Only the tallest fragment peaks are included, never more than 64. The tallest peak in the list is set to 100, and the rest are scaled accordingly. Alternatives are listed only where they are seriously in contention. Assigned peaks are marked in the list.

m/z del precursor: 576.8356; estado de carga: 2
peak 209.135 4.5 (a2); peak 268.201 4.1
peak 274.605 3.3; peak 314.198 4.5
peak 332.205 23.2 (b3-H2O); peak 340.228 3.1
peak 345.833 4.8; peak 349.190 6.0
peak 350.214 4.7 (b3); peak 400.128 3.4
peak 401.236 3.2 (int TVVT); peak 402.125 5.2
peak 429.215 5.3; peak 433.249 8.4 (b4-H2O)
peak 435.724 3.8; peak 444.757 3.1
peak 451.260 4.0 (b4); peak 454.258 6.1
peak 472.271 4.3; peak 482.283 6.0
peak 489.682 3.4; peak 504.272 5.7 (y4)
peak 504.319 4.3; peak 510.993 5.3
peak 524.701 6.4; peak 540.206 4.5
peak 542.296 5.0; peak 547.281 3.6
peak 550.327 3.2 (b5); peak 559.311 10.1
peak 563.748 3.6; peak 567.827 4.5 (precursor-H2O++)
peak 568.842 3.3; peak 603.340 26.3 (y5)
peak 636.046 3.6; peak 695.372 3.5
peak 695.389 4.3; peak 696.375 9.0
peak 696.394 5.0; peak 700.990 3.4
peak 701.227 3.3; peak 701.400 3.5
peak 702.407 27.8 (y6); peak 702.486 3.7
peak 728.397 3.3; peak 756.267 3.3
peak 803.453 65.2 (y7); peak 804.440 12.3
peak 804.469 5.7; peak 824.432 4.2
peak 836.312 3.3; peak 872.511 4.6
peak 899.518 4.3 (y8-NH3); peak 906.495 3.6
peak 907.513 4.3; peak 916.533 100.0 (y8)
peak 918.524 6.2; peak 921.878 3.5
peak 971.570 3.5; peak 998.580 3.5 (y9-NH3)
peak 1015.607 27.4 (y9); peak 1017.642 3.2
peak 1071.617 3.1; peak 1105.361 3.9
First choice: HVLTVVTIDR - almost certain
Modified residues: none | Elemental formula: C51H89N15O15 | Calculated mass: 1151.6663 Da | Mass error: -8.3 ppm | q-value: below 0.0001

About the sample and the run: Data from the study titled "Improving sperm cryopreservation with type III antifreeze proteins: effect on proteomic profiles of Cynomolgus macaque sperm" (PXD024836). Recorded for this sample: organism: Macaca fascicularis; material: sperm. The proteins underwent trypsin digestion. Which instrument? timsTOF Pro.